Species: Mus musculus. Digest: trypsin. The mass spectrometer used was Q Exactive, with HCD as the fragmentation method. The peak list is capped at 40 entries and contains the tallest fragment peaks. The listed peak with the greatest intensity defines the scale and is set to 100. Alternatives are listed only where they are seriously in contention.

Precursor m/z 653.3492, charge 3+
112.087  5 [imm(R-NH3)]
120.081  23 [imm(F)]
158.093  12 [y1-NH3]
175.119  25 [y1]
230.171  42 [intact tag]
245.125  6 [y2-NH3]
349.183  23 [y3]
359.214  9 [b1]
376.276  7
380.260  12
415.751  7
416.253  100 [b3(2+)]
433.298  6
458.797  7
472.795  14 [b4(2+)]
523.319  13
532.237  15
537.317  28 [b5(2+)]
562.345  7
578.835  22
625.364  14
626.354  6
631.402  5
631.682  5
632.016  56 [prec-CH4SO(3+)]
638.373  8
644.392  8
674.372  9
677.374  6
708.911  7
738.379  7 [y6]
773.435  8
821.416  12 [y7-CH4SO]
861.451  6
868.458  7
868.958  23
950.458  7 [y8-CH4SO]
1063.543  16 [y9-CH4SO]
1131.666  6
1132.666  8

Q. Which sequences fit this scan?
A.
  (+229.16)-EK(+229.16)DIEM(+15.99)FLESSR: 99%

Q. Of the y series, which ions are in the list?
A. y1, y3 and y6.

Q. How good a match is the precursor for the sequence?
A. By calculation the m/z is 653.3484, which means an error of +1.3 ppm.

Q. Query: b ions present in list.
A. b1, b3, b4 and b5.

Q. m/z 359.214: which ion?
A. The ion b1 gives the peak at m/z 359.214; it corresponds to the first residue (E), charge 1+.